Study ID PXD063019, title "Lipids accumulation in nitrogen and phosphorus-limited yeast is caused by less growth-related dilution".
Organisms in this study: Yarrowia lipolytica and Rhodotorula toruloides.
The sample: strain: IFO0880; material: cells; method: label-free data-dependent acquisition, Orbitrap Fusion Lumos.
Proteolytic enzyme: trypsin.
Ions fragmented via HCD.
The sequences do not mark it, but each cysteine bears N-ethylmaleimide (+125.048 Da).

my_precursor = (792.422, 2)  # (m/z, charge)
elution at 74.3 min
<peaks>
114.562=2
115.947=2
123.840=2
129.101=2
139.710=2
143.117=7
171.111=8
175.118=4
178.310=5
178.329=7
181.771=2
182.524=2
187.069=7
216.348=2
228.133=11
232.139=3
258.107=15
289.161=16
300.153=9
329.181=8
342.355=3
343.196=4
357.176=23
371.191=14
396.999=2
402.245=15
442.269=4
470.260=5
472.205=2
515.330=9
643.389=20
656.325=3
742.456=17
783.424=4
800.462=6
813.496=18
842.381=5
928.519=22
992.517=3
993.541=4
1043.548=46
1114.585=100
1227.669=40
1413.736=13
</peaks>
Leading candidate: VAGEIADDAVQILGGR (99%)
PTMs: none
Formula: C67H114N20O24
Theoretical neutral mass: 1582.8315 Da
Intensity explained: 89%
Bonds covered: 14 of 15
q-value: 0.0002
Neutral mass: 1582.829 Da
Order taken from the database: V1-A2
Peaks accounted for:
- y11, 1114.585
- y10, 1043.548
- y12, 1227.669
- b4, 357.176
- y9, 928.519
- y6, 643.389
- y8, 813.496
- y7, 742.456
- y3, 289.161
- y4, 402.245
- internal-AGE, 258.107
- internal-AGEI, 371.191
- y14, 1413.736
- b3, 228.133
- y5, 515.330
- internal-GEI, 300.153
- b2, 171.111
- a4, 329.181
- internal-GE, 187.069
- a2, 143.117
- b5, 470.260
- b9, 842.381
- y1, 175.118
- precursor-H2O²⁺, 783.424
- b7, 656.325
- y2, 232.139